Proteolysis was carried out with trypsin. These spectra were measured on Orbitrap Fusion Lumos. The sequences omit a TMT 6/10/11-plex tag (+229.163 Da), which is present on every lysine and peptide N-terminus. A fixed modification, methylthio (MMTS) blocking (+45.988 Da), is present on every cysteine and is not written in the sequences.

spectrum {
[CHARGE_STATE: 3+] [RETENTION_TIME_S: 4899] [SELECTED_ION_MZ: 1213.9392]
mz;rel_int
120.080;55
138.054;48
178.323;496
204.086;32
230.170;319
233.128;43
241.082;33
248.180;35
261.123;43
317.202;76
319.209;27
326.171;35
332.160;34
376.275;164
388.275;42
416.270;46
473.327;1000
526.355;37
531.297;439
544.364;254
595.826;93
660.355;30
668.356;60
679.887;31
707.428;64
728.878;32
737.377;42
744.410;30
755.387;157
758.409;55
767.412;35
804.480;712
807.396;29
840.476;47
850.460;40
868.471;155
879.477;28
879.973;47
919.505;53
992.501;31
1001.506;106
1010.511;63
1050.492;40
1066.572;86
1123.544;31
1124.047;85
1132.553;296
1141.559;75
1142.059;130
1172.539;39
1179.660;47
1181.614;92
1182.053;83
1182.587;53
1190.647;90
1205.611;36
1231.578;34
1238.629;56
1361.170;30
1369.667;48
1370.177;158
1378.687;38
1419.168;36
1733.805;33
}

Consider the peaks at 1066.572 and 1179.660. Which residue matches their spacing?
The gap comes to 113.088. The residue that fits is leucine or isoleucine (L/I), residue mass 113.084.

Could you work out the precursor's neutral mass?
3638.796 Da, found by subtracting 1.00728 from the m/z and multiplying the difference by 3.

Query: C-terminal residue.
Lysine, K.

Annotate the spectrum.
376.275 y1 +K, 473.327 y2 +P, 544.364 y3 +A, 707.428 y4 +Y, 804.480 y5 +P, 919.505 y6 +D, 1066.572 y7 +F, 1179.660 y8 +I, 317.202 b1 +S, 416.270 b2 +V, 531.297 b3 +D, 668.356 b4 +H, 755.387 b5 +S, 868.471 b6 +I, 807.396 b12²⁺, 1050.492 b16²⁺, 526.355 y3-H2O, 737.377 b5-H2O, 850.460 b6-H2O, 1190.647 b9-H3PO4, 595.826 b9-H3PO4²⁺, 758.409 b12-H3PO4²⁺, 879.477 b14-H3PO4²⁺, 1001.506 b16-H3PO4²⁺, 1132.553 b18-H3PO4²⁺, 1172.539 b18-H2O²⁺, 1238.629 b20-H3PO4²⁺, 1369.667 b22-H3PO4²⁺, 388.275 a2, 840.476 a6, 233.128 internal PY-CO, 261.123 internal PY, 326.171 internal PVE, 332.160 internal PYA, 120.080 imm F, 230.170 intact tag, 879.973 b14-H3PO4²⁺+i

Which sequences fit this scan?
SVDHSIPRS[+79.9663]PVELEEDFDVIFDPYAPK
Est. probability: 99%
Also possible: none found